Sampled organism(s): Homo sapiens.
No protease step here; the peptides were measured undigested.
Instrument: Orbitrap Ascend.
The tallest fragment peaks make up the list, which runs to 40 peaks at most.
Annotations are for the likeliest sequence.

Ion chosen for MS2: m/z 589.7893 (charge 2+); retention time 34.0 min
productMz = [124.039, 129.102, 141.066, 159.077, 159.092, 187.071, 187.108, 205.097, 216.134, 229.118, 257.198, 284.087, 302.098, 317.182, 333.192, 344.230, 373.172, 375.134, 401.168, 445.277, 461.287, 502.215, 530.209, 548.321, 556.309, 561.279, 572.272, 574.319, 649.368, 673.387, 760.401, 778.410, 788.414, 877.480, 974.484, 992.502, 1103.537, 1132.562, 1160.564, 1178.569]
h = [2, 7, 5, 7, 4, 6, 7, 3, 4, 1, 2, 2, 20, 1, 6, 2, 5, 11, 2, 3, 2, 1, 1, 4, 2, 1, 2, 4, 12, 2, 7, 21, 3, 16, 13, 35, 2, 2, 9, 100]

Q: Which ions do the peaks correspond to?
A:
mz,ion
205.097,y1 +W
333.192,y2 +K
461.287,y3 +K
548.321,y4 +S
649.368,y5 +T
778.410,y6 +E
877.480,y7 +V
992.502,y8 +D
561.279,y9++ +E
187.071,b2 +GE
302.098,b3 +D
401.168,b4 +V
530.209,b5 +E
974.484,b9
760.401,y6-H2O
1103.537,y9-H2O
284.087,b3-H2O
159.077,a2
373.172,a4
502.215,a5
1178.569,precursor
216.134,internal SK
229.118,internal VE
257.198,internal KK
317.182,internal TSK
344.230,internal SKK
445.277,internal TSKK
159.092,immonium W

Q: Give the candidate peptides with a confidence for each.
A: GEDVETSKKW
ID confidence: 0.99
Competing matches: none found

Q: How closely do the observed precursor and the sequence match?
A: Theoretical m/z 589.7880; mass error +2.1 ppm.